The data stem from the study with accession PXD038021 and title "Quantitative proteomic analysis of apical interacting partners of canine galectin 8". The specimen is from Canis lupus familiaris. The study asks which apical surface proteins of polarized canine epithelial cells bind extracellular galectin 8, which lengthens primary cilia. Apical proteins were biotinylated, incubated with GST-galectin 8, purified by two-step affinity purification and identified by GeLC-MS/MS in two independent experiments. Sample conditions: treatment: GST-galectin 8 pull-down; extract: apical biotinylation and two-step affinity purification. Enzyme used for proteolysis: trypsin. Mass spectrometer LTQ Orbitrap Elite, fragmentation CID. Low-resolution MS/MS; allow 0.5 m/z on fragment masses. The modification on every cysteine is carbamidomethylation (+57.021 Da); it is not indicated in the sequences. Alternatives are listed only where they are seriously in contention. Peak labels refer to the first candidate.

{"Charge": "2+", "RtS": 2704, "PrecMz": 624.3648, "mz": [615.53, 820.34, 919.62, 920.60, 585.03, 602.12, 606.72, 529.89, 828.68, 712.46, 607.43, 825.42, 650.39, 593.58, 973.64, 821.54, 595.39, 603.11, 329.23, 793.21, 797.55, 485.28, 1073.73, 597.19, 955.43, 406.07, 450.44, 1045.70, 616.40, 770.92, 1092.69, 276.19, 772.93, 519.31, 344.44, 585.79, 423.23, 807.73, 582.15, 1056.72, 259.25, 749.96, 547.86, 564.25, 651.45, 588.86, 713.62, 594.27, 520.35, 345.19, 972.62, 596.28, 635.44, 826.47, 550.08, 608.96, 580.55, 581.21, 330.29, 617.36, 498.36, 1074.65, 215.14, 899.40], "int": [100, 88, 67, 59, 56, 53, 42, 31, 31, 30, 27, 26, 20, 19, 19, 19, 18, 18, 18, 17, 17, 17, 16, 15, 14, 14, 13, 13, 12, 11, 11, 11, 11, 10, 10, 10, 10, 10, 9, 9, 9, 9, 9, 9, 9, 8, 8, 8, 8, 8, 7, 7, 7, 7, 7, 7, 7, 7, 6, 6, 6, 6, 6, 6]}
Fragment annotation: y2+ = 276.19; b3+ = 329.23; y3+ = 423.23; b5+ = 485.28; y4-NH3+ = 519.31; y10++ = 588.86; precursor-H2O++ = 615.53; y5+ = 650.39; y5+ isotope = 651.45; b7+ = 712.46; b7+ isotope = 713.62; a8+ = 797.55; y7+ = 820.34; b8+ = 825.42; b8+ isotope = 826.47; y8+ = 919.62; b9+ = 972.62; b10+ = 1073.73; b10+ isotope = 1074.65
Proposed sequence: ATRVGINIFTR
Certainty: high
Modified residues: none
Elemental formula: C55H94N18O15
Theoretical neutral mass: 1246.7146 Da
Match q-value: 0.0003
Organism: Gallus gallus
Observed mass: 1246.715 Da
Stretches of unproven order: T2-R3